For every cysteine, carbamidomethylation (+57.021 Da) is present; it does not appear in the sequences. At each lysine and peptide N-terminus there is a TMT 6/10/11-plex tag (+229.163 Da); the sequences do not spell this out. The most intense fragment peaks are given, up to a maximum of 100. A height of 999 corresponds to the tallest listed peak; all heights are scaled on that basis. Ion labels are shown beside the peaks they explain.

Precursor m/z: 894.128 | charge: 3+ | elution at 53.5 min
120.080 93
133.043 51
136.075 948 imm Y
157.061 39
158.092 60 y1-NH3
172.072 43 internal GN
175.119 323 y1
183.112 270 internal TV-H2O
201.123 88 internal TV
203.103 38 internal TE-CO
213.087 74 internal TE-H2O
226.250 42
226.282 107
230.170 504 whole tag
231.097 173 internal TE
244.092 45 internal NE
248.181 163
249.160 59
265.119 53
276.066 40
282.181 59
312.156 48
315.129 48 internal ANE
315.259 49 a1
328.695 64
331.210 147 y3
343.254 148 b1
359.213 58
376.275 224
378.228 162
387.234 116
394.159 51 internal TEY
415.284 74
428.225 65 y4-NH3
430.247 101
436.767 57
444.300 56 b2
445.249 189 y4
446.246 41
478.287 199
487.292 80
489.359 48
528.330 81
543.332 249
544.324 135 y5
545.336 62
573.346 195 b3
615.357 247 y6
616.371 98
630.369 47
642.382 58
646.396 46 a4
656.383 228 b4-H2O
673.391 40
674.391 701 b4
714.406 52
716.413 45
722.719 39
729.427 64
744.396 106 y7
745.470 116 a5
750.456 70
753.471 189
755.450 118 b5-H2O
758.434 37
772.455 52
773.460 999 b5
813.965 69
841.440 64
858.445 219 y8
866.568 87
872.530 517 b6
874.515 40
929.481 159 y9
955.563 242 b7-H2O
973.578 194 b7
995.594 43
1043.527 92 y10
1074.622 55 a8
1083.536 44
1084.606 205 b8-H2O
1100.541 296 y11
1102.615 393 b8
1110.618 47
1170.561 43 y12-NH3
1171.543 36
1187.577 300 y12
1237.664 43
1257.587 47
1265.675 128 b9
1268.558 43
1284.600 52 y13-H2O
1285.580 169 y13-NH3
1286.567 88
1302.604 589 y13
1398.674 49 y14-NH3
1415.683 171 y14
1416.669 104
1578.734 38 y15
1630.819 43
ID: LTETVVTEYLN(+0.98)SGNANEAVNGVR
Assignment confidence: confident
Modifications: deamidation on N11
Elemental formula: C111[13C]4H187N30[15N]O42
Calculated mass: 2679.3554 Da
Intensity explained: 72%
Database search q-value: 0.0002
From protein: Eukaryotic translation initiation factor 4 gamma 2 (EIF4G2, P78344)
Taxon: Homo sapiens
Precursor neutral mass: 2679.362 Da

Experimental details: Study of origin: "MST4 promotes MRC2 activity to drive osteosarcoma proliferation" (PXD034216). Material from Homo sapiens was analysed. Experimental condition: strain: SaOS-2; material: osteosarcoma cells; tmt mix: MST4 overexpression and empty vector control, three replicates each. Protein cleavage by trypsin. MS instrument: Orbitrap Fusion | fragmentation: HCD.